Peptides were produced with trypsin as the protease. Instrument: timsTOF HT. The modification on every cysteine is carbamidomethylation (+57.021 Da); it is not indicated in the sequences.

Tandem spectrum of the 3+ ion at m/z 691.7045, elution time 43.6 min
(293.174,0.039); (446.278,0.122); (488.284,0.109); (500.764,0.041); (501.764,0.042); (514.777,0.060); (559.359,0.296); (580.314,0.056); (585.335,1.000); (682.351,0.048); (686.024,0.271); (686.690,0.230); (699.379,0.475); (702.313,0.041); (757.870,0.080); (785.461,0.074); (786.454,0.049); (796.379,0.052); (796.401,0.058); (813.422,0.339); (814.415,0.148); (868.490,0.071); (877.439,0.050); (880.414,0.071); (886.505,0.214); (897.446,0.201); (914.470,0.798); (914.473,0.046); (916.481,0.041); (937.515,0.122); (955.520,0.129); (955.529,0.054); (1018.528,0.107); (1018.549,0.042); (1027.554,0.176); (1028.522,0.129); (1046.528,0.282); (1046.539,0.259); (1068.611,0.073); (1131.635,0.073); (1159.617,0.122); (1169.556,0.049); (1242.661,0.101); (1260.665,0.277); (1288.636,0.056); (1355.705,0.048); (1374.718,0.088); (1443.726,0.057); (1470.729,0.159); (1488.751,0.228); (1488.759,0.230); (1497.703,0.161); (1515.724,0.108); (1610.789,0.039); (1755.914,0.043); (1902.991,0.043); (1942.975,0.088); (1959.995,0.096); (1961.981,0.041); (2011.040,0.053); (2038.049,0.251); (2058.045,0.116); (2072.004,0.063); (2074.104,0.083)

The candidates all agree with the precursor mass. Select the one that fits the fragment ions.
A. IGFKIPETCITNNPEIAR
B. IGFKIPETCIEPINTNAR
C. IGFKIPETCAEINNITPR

Result: A, IGFKIPETCITNNPEIAR.

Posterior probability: 0.99
Fragment ions:
293.174 y5^2
446.278 b4
488.284 y4
559.359 b5
580.314 b10^2
585.335 y5
682.351 y6-17
686.024 p-17^3
699.379 y6
702.313 PETCIT internal
757.870 y13^2
785.461 b7
796.401 y7-17
813.422 y7
814.415 y14^2
868.490 b8-18
886.505 b8
897.446 y8-17
914.470 y8
1027.554 y9
1028.522 b9-18
1046.539 b9
1159.617 b10
1242.661 b11-18
1260.665 b11
1288.636 y11
1374.718 b12
1470.729 b13-18
1488.751 b13
1497.703 y13-17
1610.789 y14-17
1755.914 y15
1902.991 y16
1942.975 y17-17
1959.995 y17